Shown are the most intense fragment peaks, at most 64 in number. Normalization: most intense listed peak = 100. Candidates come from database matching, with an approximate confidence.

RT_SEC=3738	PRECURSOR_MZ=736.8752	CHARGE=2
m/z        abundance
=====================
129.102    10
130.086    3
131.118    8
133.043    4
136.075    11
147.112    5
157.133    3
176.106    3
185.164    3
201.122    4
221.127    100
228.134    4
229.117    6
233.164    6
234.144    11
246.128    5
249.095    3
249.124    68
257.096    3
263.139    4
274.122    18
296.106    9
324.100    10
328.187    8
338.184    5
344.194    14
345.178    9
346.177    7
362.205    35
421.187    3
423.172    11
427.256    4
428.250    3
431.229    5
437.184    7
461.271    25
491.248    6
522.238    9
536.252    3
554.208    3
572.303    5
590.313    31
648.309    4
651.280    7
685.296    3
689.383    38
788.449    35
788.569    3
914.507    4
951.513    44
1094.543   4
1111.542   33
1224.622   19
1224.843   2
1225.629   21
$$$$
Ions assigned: {"147.112": "y1 +K", "234.144": "y2 +S", "461.271": "y4 +VQ", "590.313": "y5 +E", "689.383": "y6 +V", "788.449": "y7 +V", "951.513": "y8 +Y", "1224.622": "y10 +LC[Carbamidomethyl]", "249.124": "b2 +TF", "362.205": "b3 +L", "522.238": "b4 +C[Carbamidomethyl]", "685.296": "b5 +Y", "1111.542": "b9", "129.102": "y1-H2O", "130.086": "y1-NH3", "345.178": "y3-NH3", "572.303": "y5-H2O", "344.194": "b3-H2O", "221.127": "a2", "201.122": "VE-CO internal", "228.134": "VQ internal", "229.117": "VE internal", "246.128": "LC[Carbamidomethyl]-CO internal", "263.139": "YV internal", "274.122": "LC[Carbamidomethyl] internal", "296.106": "C[Carbamidomethyl]Y-CO internal", "324.100": "C[Carbamidomethyl]Y internal", "328.187": "VVE internal", "421.187": "FLC[Carbamidomethyl] internal", "423.172": "C[Carbamidomethyl]YV internal", "427.256": "VVEV internal", "437.184": "LC[Carbamidomethyl]Y internal", "491.248": "YVVE internal", "536.252": "LC[Carbamidomethyl]YV internal", "133.043": "imm. C(cam)", "136.075": "imm. Y", "1225.629": "y10 isotope"}
Hits:
  TFLC[Carbamidomethyl]YVVEVQSK (99%)
PTMs: carbamidomethylation on C4; Elemental formula: C67H105N15O20S; Calculated mass: 1471.7381 Da; Bonds covered: 10 of 11; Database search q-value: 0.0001; From protein: C->U-editing enzyme APOBEC-2 (Apobec2, Q9WV35); Residues: 68-79; Precursor neutral mass: 1471.736 Da

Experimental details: The sample originates from Mus musculus. Sample conditions: material: tibialis anterior muscle (pooled); extract: diGly (K-ε-GG) ubiquitin remnant peptide enrichment. Digestion of the proteins employed trypsin. Instrument: Orbitrap Fusion Lumos, HCD.